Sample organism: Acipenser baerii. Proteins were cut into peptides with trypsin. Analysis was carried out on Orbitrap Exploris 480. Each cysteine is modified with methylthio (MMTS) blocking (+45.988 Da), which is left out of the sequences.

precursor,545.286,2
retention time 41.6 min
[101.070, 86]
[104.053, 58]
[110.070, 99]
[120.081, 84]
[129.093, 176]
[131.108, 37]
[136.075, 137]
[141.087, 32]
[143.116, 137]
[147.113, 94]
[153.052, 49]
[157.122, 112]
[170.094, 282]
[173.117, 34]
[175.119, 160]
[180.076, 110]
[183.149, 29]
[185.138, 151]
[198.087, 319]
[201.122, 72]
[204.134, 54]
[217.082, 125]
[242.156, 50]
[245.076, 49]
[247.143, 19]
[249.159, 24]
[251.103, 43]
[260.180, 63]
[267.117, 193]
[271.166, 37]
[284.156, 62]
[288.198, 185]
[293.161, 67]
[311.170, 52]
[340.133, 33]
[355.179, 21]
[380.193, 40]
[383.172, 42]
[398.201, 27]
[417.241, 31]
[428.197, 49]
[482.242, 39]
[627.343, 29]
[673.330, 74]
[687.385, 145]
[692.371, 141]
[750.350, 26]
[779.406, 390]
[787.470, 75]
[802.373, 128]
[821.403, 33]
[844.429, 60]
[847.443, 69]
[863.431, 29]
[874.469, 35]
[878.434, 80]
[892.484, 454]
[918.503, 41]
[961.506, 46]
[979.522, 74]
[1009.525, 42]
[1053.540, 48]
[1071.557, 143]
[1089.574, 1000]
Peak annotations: y1 175.119, y3 417.241, y5 692.371, y6 779.406, y7 892.484, y8 961.506, b2 198.087, b3 311.170, b4 398.201, b6 673.330, b7 802.373, y7-H2O 874.469, b2-H2O 180.076, b3-H2O 293.161, b4-H2O 380.193, a1 101.070, a2 170.094, internal LS 201.122, imm(F) 120.081
First choice: QS(-18.01)LSFQEIR (strong, 85%)
PTMs: dehydration on S2; Calculated monoisotopic mass: 1088.5615 Da; Backbone bonds with an ion: 7 of 8; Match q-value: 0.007; Protein match: Vitellogenin (EOD39_12989, A0A662YPP2); Position in protein: 256-264; Neutral mass: 1088.557 Da; Stretches of unproven order: F5-Q6